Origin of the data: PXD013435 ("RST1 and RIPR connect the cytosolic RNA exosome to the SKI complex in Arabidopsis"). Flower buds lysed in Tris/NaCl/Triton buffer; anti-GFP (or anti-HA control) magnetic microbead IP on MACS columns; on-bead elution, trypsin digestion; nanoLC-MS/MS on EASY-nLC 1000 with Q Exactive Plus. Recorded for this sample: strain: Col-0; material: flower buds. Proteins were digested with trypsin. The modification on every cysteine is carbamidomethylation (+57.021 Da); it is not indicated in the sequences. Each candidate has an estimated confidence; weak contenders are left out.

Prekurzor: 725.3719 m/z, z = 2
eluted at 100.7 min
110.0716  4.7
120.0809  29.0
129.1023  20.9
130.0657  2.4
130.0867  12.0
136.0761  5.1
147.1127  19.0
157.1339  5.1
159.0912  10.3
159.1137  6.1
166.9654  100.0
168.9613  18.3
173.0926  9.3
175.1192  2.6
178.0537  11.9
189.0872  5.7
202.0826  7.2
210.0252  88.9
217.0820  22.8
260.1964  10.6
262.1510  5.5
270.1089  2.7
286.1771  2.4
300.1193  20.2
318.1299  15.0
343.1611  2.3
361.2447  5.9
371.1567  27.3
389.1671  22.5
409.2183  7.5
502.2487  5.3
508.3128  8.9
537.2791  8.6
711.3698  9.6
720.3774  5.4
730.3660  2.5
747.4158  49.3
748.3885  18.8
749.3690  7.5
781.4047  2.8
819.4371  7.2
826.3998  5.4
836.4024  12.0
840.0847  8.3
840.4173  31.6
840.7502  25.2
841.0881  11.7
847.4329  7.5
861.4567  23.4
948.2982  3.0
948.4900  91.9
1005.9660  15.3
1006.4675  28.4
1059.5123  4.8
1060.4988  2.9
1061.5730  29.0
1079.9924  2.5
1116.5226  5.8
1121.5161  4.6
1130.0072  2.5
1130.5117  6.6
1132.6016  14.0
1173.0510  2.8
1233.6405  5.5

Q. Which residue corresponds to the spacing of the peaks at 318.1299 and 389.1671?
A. gap=71.0372; residue=alanine (A); residue mass=71.0371

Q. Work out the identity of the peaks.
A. 175.1192 -> y1+ +R; 262.1510 -> y2+ +S; 409.2183 -> y3+ +F; 537.2791 -> y4+ +Q; 747.4158 -> y6+ +PL; 861.4567 -> y7+ +N; 948.4900 -> y8+ +S; 1061.5730 -> y9+ +I; 1132.6016 -> y10+ +A; 217.0820 -> b2+ +TD; 318.1299 -> b3+ +T; 389.1671 -> b4+ +A; 502.2487 -> b5+ +I; 300.1193 -> b3-H2O+; 371.1567 -> b4-H2O+; 189.0872 -> a2+; 286.1771 -> internal TAI; 120.0809 -> imm(F)

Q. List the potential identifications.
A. TDTAISNPLQFSR
Assignment confidence: 0.99
Other contenders: none close

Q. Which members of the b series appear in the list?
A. b2, b3, b4 and b5.